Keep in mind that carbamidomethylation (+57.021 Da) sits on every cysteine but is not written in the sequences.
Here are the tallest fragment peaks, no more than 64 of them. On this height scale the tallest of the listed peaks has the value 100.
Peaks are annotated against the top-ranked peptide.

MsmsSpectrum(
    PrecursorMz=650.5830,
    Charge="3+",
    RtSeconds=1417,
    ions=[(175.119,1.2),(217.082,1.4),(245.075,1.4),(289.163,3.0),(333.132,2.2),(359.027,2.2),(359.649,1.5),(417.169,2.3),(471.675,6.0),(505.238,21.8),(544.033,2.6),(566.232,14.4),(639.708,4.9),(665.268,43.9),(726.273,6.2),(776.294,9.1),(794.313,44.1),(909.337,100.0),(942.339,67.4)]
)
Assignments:
| m/z | ion |
|---|---|
| 175.119 | y1 |
| 289.163 | y2 |
| 505.238 | y4 |
| 665.268 | y5 |
| 794.313 | y6 |
| 909.337 | y7 |
| 566.232 | b6 |
| 726.273 | b7 |
| 942.339 | b9 |
| 471.675 | b9^2 |
| 776.294 | y6-H2O |
| 217.082 | int(TD) |
| 245.075 | int(DE) |
Best hit: AGDGHQCTDVDECSENR (0.99)
Elemental formula: C72H112N26O34S2
Calculated monoisotopic mass: 1948.7276 Da
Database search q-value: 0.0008
Specificity: one end was not made by the enzyme

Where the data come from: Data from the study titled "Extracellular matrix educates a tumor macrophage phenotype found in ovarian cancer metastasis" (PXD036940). Origin (species): Homo sapiens. Proteolytic enzyme: trypsin. Spectrometer: Q Exactive.